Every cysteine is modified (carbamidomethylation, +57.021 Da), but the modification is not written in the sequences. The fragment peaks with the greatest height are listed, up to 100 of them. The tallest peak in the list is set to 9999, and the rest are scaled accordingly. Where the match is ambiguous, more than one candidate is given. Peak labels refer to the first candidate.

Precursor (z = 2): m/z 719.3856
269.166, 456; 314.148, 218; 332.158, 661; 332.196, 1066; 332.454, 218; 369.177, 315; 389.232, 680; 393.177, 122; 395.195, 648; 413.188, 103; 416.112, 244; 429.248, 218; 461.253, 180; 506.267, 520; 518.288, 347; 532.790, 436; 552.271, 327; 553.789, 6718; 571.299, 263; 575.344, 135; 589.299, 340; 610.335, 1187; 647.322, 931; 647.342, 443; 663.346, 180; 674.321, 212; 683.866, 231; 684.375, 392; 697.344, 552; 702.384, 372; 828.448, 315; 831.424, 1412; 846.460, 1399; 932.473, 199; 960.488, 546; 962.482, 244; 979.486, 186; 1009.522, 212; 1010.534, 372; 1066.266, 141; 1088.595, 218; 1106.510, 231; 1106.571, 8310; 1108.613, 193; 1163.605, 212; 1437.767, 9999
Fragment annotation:
389.232  y3
518.288  y4
647.322  y5
846.460  y7
1009.522  y8
1106.571  y9
553.789  y9++
610.335  y10++
683.866  y11++
332.196  b3
429.248  b4
663.346  b6
828.448  y7-H2O
1437.767  precursor
332.158  int. PYA
589.299  int. PYAKE
Suggested sequence: AFIPYAKEELEK, confident, 99%
PTMs: none
Monoisotopic mass: 1436.7551 Da
Mass error: +1.1 ppm
Share of listed intensity explained: 76%
Cleavages seen: 9 of 11
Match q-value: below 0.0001
Protein match: Putative cysteine ligase BshC (bshC, A5F9Z4)
Organism: Flavobacterium johnsoniae
Order not shown by the fragments: L10-K12

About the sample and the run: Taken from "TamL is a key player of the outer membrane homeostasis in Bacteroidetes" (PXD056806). The specimen is from Flavobacterium johnsoniae. The sample was digested using trypsin. For these measurements the instrument was timsTOF Pro.